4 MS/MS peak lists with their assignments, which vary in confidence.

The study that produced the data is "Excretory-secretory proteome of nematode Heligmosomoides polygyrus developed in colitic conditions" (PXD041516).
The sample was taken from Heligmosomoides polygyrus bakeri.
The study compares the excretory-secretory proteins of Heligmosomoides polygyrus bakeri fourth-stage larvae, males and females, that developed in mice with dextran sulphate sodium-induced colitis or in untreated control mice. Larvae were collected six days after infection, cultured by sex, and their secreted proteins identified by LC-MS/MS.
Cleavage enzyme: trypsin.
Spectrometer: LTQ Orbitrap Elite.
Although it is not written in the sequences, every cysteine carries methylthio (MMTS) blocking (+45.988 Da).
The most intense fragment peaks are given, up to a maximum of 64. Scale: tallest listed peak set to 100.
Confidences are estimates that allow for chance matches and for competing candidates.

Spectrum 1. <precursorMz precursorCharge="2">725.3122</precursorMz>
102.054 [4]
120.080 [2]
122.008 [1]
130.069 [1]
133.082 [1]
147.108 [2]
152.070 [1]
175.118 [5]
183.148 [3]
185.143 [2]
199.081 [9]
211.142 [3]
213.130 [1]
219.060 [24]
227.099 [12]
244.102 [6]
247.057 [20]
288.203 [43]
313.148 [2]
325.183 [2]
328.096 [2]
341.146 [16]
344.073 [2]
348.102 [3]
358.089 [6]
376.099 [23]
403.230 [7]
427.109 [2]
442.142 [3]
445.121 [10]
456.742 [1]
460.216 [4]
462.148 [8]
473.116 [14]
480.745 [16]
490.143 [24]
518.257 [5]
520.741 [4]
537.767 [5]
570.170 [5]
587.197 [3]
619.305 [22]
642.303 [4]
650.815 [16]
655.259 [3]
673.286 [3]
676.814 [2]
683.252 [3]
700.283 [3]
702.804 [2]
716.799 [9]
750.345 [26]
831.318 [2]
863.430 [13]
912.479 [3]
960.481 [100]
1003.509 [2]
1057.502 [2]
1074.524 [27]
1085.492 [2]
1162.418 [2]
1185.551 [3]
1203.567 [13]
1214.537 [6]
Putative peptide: CPQ[+0.9840]NPLMTDDLR
Reliability: low, 50%
Alternative assignments: CPQ[+0.9840]NPLMTDDIR [low, 50%]
Precursor neutral mass: 1448.610 Da
Annotated peaks, assuming the first:
m/z 960.48: y8
m/z 288.20: y2
m/z 1074.52: y9
m/z 750.35: y6
m/z 219.06: a2
m/z 490.14: b4
m/z 376.10: b3
m/z 619.31: y5
m/z 247.06: b2
m/z 341.15: int(PQ[+0.9840]N)
m/z 650.82: y11 2+
m/z 480.75: y8 2+
m/z 473.12: b4-NH3
m/z 863.43: y7
m/z 1203.57: y10
m/z 716.80: parent-NH3 2+
m/z 462.15: a4
m/z 403.23: y3
m/z 358.09: b3-H2O
m/z 518.26: y4
m/z 175.12: y1
m/z 537.77: y9 2+
m/z 570.17: b5-NH3
m/z 642.30: y11-NH3 2+
m/z 183.15: int(PL-CO)
m/z 700.28: b6
m/z 211.14: int(PL)
m/z 673.29: int(PLMTDD)
m/z 683.25: b6-NH3
m/z 348.10: a3
m/z 1185.55: y10-H2O
m/z 587.20: b5
m/z 1057.50: y9-NH3
m/z 831.32: b7
m/z 1162.42: b10
m/z 122.01: a1

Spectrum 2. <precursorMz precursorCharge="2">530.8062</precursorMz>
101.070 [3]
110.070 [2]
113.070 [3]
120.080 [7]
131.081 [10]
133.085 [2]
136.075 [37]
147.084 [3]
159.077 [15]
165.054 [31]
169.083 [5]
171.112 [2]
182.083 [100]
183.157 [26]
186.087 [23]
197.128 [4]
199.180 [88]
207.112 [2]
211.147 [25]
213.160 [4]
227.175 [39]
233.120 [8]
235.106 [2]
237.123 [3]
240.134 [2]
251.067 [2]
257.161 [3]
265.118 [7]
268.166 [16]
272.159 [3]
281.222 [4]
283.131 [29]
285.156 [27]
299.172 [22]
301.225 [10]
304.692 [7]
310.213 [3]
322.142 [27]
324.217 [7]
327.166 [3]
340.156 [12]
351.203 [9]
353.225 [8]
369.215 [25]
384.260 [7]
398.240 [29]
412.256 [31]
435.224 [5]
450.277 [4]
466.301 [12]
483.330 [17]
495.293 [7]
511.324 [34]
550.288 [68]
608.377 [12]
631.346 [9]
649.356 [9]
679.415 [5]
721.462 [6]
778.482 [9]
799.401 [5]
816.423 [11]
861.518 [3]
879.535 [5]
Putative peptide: LIGQVPIGTY
Reliability: high, 99%
Alternative assignments: none
Matched intensity: 77%
Precursor neutral mass: 1059.598 Da
Annotated peaks:
m/z 182.08: y1
m/z 199.18: a2
m/z 550.29: y5
m/z 227.18: b2
m/z 136.08: Imm-Y
m/z 511.32: b5
m/z 412.26: b4
m/z 283.13: y2
m/z 398.24: int(IGQV)
m/z 285.16: int(GQV)
m/z 322.14: y3-H2O
m/z 369.22: int(PIGT)
m/z 186.09: int(GQ)
m/z 299.17: int(IGQ)
m/z 483.33: a5
m/z 268.17: int(PIG)
m/z 159.08: int(GT)
m/z 608.38: b6
m/z 816.42: y8-H2O
m/z 131.08: int(GT-CO)
m/z 631.35: y6-H2O
m/z 778.48: b8
m/z 649.36: y6
m/z 265.12: y2-H2O
m/z 384.26: a4
m/z 721.46: b7
m/z 879.54: b9
m/z 435.22: y4-H2O
m/z 197.13: int(VP)
m/z 101.07: Imm-Q
m/z 861.52: b9-H2O
m/z 272.16: int(IGT)
m/z 310.21: int(VPI)
m/z 171.11: int(IG)

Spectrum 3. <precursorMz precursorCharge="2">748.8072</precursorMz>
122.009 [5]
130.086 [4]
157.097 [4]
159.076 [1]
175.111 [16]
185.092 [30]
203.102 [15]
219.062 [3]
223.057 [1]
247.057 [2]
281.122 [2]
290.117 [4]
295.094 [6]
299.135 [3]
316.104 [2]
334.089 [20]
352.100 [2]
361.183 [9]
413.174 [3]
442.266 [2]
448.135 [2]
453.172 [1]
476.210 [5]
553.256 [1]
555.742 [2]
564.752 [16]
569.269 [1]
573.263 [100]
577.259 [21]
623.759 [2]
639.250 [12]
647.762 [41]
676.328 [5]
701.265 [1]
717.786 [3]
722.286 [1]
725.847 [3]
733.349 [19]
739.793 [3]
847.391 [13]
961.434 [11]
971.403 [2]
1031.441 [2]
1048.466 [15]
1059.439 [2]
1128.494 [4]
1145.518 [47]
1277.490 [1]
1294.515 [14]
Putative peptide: TTCPSNNGVTDADR
Reliability: high, 99%
Alternative assignments: none
Matched intensity: 87%
Precursor neutral mass: 1495.600 Da
Annotated peaks:
m/z 573.26: y11 2+
m/z 1145.52: y11
m/z 647.76: y12 2+
m/z 185.09: b2-H2O
m/z 577.26: y5
m/z 334.09: b3-H2O
m/z 733.35: y7
m/z 564.75: y11-NH3 2+
m/z 203.10: b2
m/z 1048.47: y10
m/z 1294.52: y12
m/z 847.39: y8
m/z 639.25: y12-NH3 2+
m/z 961.43: y9
m/z 361.18: y3
m/z 476.21: y4
m/z 676.33: y6
m/z 1128.49: y11-NH3
m/z 157.10: int(GV)
m/z 299.14: int(PSN)
m/z 219.06: int(CP-CO)
m/z 352.10: b3
m/z 247.06: int(CP)
m/z 1031.44: y10-NH3
m/z 448.14: int(CPSN)
m/z 281.12: int(PSN-H2O)
m/z 569.27: int(PSNNGV)
m/z 1277.49: y12-NH3

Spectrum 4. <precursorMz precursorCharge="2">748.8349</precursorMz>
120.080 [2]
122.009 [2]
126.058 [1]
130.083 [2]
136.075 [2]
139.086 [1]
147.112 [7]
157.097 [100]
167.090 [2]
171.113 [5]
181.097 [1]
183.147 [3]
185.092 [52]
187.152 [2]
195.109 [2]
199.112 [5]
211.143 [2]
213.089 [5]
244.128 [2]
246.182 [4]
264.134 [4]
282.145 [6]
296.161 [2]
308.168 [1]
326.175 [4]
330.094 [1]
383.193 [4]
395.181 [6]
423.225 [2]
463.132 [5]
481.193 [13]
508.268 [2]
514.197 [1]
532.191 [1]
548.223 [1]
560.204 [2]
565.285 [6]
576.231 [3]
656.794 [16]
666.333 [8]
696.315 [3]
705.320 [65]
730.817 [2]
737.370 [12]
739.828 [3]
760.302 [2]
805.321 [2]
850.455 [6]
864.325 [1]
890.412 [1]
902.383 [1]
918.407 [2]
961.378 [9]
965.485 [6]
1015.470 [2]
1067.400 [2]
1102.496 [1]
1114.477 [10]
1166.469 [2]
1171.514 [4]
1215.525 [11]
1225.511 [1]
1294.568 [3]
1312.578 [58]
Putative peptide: SPPTCDIATGLCVK
Reliability: high, 99%
Alternative assignments: none
Matched intensity: 82%
Precursor neutral mass: 1495.655 Da
Annotated peaks:
m/z 157.10: a2
m/z 705.32: y13 2+
m/z 1312.58: y12
m/z 185.09: b2
m/z 656.79: y12 2+
m/z 737.37: y7
m/z 1215.53: y11
m/z 1114.48: y10
m/z 666.33: y6
m/z 147.11: y1
m/z 850.46: y8
m/z 965.49: y9
m/z 565.29: y5
m/z 395.18: y3
m/z 282.15: b3
m/z 463.13: int(PTCD)
m/z 171.11: int(GL)
m/z 246.18: y2
m/z 383.19: b4
m/z 264.13: b3-H2O
m/z 696.32: y13-H2O 2+
m/z 1294.57: y12-H2O
m/z 739.83: parent-H2O 2+
m/z 760.30: b7
m/z 508.27: y4
m/z 296.16: int(PPT)
m/z 532.19: b5
m/z 1102.50: b11